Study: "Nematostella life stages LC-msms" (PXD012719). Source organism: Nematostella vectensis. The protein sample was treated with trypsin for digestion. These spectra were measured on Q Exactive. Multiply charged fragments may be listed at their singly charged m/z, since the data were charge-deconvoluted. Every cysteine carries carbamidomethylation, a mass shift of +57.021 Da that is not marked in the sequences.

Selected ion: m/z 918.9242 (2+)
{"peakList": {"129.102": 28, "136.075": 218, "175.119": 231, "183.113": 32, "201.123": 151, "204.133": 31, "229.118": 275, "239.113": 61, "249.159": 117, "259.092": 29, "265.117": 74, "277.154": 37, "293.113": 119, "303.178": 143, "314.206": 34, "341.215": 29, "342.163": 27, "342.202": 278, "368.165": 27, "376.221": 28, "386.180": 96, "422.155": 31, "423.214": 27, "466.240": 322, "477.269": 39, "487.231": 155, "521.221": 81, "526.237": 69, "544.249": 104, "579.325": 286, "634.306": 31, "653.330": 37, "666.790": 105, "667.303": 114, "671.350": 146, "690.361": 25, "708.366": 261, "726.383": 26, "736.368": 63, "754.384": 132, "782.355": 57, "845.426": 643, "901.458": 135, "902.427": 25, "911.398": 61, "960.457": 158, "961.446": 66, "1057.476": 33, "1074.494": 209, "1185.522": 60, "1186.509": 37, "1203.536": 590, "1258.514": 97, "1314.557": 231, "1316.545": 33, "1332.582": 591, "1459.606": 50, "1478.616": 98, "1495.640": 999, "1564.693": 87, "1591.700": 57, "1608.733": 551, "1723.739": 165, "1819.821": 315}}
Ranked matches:
#1 LDIYEENDHELYQR - 99%
Chemical formula: C80H117N21O29
Mass error: +0.7 ppm
Measured neutral mass: 1835.834 Da
Residues whose order the peaks leave open: none
Ions assigned:
mz,ion
1495.640,y11
845.426,y6
1332.582,y10
1203.536,y9
1608.733,y12
466.240,y3
579.325,y4
342.202,b3
229.118,b2
708.366,y5
175.119,y1
1314.557,y10-H2O
136.075,Imm-Y
1074.494,y8
1723.739,y13
960.457,y7
201.123,a2
303.178,y2
293.113,int YE
249.159,int IY-CO
666.790,y10²⁺
1478.616,y11-NH3
1258.514,b10
521.221,int DIYE
265.117,int YE-CO
1185.522,y9-H2O
1591.700,y12-NH3
277.154,int IY
1186.509,y9-NH3
314.206,a3
1057.476,y8-NH3
634.306,b5
422.155,int YEE
259.092,int EE
690.361,y5-H2O